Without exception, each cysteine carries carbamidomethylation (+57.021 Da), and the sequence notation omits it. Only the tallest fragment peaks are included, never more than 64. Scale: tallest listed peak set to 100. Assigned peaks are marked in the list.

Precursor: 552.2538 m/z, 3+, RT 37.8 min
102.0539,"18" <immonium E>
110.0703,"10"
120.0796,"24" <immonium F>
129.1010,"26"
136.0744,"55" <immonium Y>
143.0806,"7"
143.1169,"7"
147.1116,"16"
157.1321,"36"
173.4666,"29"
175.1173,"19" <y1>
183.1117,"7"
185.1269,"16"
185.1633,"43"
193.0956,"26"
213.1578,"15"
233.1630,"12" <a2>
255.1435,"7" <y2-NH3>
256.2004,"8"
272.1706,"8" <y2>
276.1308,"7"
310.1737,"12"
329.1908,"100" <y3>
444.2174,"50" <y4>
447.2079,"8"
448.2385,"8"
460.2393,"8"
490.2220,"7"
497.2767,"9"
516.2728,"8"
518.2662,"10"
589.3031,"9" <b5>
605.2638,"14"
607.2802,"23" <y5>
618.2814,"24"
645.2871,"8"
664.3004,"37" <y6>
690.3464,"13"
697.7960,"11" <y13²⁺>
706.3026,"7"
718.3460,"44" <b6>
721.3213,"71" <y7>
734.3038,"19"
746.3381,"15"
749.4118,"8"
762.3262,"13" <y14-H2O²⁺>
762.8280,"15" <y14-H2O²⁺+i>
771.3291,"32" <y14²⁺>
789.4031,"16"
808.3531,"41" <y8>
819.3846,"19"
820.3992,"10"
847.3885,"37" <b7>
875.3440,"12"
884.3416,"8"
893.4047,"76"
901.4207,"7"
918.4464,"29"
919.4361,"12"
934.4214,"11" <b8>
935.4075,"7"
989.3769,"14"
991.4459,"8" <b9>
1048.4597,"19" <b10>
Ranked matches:
1. IFRDGEESGGYDGPR (0.99)
Mods: none
Calculated monoisotopic mass: 1653.7383 Da
Error: +0.8 ppm
Bonds covered: 12 of 14

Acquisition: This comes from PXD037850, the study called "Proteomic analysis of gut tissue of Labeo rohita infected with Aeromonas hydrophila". Species of origin: Labeo rohita. Digestion: trypsin. Instrument: Orbitrap Fusion, HCD.